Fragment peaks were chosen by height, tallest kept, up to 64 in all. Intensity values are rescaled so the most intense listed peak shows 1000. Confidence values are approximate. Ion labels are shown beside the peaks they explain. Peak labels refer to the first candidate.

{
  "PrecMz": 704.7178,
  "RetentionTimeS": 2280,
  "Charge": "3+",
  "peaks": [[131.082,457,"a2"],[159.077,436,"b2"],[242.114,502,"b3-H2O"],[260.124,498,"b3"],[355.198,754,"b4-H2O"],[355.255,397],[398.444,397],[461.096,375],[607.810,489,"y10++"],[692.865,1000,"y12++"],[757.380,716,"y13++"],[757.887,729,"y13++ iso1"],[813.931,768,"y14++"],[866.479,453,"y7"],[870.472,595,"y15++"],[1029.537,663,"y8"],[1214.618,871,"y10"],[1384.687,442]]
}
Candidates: {"SATLLIEGINAYGYLKTER": "firm"}
PTMs: none | Molecular formula: C95H154N24O30 | Monoisotopic mass: 2111.1263 Da | Bonds covered: 9 of 18 | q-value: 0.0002 | Protein match: Peptide chain release factor 2 (prfB, A0A4P9CC35) | Location: 153-171 | Species: Eubacterium maltosivorans | Order not fixed by the main ion series: S1-A2, G8-I9, N10-A11, G13-R19

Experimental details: The sample analysed here came from Eubacterium maltosivorans. Sample conditions: material: cells; medium: basal medium with 2.5 g/L peptone and 2.5 g/L yeast extract; time: late exponential phase. Protease: trypsin. Instrument used: Orbitrap Exploris 480. Fragmentation used: HCD.